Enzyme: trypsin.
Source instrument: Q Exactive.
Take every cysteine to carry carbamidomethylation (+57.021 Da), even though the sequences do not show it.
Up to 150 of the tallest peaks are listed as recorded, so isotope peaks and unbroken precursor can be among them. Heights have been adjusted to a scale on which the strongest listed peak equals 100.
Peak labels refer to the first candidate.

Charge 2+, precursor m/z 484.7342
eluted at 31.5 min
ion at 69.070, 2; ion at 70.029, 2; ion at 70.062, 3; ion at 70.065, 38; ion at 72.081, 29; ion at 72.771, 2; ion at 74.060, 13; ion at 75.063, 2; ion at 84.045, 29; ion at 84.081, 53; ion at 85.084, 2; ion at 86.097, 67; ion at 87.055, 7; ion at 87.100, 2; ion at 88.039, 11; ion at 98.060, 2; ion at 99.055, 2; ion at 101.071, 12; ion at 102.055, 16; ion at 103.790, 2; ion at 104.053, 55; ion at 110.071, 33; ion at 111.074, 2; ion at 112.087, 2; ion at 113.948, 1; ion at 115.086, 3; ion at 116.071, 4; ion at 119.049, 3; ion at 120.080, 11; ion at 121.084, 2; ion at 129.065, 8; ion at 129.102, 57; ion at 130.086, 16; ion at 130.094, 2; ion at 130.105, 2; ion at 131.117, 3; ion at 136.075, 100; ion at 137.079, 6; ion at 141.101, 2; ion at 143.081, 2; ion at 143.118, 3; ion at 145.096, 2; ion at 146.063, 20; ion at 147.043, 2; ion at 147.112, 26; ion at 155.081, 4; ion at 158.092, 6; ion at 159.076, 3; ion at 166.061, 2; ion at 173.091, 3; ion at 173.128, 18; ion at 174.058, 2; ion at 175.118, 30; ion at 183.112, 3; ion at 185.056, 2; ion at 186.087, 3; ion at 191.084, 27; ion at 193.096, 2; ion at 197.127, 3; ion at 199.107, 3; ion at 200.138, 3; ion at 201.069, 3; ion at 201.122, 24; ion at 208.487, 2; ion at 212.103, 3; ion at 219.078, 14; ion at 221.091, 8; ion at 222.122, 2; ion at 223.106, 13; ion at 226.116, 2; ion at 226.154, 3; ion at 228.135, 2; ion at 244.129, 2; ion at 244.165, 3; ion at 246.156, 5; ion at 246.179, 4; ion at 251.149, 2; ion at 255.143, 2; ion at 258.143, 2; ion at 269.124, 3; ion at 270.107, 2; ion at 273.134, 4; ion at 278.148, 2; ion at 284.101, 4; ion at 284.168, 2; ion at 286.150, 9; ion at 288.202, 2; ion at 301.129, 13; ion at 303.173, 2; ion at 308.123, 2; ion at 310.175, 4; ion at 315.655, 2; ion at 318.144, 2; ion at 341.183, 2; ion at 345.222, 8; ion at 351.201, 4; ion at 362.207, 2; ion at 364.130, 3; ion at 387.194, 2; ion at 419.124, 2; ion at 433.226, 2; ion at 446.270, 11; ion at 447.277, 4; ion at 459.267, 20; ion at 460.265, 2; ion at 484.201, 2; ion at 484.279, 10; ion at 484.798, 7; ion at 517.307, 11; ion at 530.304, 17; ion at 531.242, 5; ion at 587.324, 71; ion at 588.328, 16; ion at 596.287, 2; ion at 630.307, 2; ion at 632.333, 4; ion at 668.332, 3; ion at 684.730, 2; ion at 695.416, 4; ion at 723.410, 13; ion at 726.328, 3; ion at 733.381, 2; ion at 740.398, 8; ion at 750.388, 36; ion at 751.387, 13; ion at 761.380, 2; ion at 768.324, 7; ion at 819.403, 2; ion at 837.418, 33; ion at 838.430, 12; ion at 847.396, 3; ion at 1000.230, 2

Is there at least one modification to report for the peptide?
No.

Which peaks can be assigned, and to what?
| m/z | ion |
|---|---|
| 175.118 | y1+ |
| 303.173 | y2+ |
| 459.267 | y4+ |
| 530.304 | y5+ |
| 587.324 | y6+ |
| 750.388 | y7+ |
| 837.418 | y8+ |
| 219.078 | b2+ |
| 158.092 | y1-NH3+ |
| 286.150 | y2-NH3+ |
| 819.403 | y8-H2O+ |
| 201.069 | b2-H2O+ |
| 364.130 | b3-H2O+ |
| 191.084 | a2+ |
| 186.087 | internal-GAG |
| 228.135 | internal-AGV |
| 308.123 | internal-SYG |
| 72.081 | immonium V |
| 84.045 | immonium Q-NH3 |
| 101.071 | immonium Q |
| 104.053 | immonium M |
| 112.087 | immonium R-NH3 |
| 136.075 | immonium Y |
| 137.079 | immonium Y 13C |
| 588.328 | y6+ 13C |
| 751.387 | y7+ 13C |

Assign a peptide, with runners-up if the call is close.
MSYGAGVQR, probability 0.99

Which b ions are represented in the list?
b2.

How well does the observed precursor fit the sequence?
Compared with the calculated m/z (484.7346), the error amounts to -0.7 ppm.

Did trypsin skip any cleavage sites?
Missed sites: 0.

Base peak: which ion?
The ion immonium Y accounts for m/z 136.075: the immonium ion of tyrosine.